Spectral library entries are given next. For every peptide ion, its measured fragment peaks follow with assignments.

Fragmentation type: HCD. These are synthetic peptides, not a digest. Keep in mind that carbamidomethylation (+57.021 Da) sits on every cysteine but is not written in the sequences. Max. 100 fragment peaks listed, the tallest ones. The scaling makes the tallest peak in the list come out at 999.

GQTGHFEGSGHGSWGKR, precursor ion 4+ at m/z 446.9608
110.071 (999) <immonium H>
120.081 (269) <immonium F>
122.072 (24)
124.040 (27)
129.066 (124)
129.102 (82)
130.065 (26)
138.066 (23)
140.071 (22)
141.066 (74)
150.067 (42)
152.034 (134)
158.093 (35) <a2+>
159.091 (68) <immonium W>
167.093 (136) <internal GH-CO>
169.061 (207) <b2-NH3+>
175.119 (298) <y1+>
178.061 (58)
186.088 (161) <b2+>
186.124 (46) <internal GK>
195.088 (204) <internal GH>
210.087 (42)
234.099 (22)
249.123 (95) <internal FE-CO>
257.140 (50) <internal HF-CO>
276.481 (19) <y7+++>
277.117 (51) <internal FE>
278.125 (66) <internal TGH-H2O>
285.135 (64) <internal HF>
296.135 (147) <internal TGH>
303.215 (36) <y2+>
311.147 (46)
334.140 (21) <internal FEG>
339.140 (46) <internal GSGH>
342.157 (33) <internal GHF>
343.207 (51) <y3-NH3+>
345.141 (27)
345.687 (38) <y6++>
360.235 (184) <y3+>
361.162 (32)
362.662 (40)
376.659 (31)
379.173 (126) <b7++>
389.156 (35)
391.173 (31)
396.164 (43)
405.168 (25)
405.221 (33)
407.167 (115)
414.218 (207) <y7++>
415.214 (35)
419.165 (45)
422.178 (46)
425.212 (98)
440.188 (29)
441.696 (24)
442.729 (64) <y8++>
450.173 (26)
468.185 (21)
475.228 (36)
475.555 (29)
481.230 (77) <y13+++>
486.244 (45) <y9++>
488.218 (25)
488.562 (24)
497.212 (62)
500.234 (28) <y14+++>
505.751 (64) <y10-H2O++>
514.755 (204) <y10++>
526.239 (53)
529.291 (30) <y4-NH3+>
533.917 (19) <y15+++>
546.315 (180) <y4+>
554.236 (55)
561.264 (59)
564.925 (20)
565.258 (36)
570.270 (165) <y11-H2O++>
570.926 (44)
572.249 (20)
579.278 (106) <y11++>
587.256 (50)
597.241 (21)
615.248 (65)
633.347 (204) <y5+>
634.801 (36)
643.806 (52) <y12-H2O++>
652.810 (155) <y12++>
672.377 (44)
673.349 (73) <y6-NH3+>
683.278 (45)
690.368 (777) <y6+>
740.304 (20) <b7-NH3+>
755.315 (31)
773.322 (26)
827.437 (43) <y7+>
866.339 (33)
884.441 (29) <y8+>
971.479 (19) <y9+>
1028.504 (65) <y10+>
Reliability: secure